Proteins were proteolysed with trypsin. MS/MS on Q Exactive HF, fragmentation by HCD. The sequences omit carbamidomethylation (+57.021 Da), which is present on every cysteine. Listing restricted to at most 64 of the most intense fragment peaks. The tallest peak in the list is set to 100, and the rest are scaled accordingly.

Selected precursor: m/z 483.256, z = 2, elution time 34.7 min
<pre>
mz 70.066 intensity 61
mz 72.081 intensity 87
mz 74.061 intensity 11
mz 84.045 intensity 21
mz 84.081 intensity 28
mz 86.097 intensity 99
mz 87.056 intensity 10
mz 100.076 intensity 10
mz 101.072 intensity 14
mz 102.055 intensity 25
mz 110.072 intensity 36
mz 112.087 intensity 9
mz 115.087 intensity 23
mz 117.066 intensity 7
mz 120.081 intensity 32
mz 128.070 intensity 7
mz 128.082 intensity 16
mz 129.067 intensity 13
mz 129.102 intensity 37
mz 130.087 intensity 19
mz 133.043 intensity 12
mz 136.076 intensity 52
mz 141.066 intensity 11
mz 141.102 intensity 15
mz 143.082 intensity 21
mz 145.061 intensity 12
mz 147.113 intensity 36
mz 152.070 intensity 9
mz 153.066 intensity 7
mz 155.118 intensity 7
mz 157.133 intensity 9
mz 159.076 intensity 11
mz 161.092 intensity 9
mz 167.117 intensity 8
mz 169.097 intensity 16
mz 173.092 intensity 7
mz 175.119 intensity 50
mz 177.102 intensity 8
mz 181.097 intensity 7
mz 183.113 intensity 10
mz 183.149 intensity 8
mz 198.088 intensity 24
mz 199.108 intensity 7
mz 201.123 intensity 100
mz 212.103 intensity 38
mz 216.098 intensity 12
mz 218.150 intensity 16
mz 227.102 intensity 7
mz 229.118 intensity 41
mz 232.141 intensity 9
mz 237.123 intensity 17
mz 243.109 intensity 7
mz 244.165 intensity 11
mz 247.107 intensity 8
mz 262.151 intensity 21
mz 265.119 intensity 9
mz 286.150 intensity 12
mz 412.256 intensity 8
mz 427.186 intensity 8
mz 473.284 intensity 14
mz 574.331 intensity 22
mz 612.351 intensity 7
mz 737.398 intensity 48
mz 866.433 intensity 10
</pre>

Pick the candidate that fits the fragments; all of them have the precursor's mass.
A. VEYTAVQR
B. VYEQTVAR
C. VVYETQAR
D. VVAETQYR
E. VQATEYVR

A
The matched b and y ions number 6 for A, 3 for B, 2 for C, 2 for D and 2 for E.

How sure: 0.99
Interpreted peaks: 72.081 (imm(V)); 74.061 (imm(T)); 84.045 (imm(E-H2O)); 101.072 (imm(Q)); 102.055 (imm(E)); 112.087 (imm(R-NH3)); 136.076 (imm(Y)); 175.119 (y1); 201.123 (a2); 229.118 (b2); 286.150 (y2-NH3); 473.284 (y4); 574.331 (y5); 737.398 (y6); 866.433 (y7)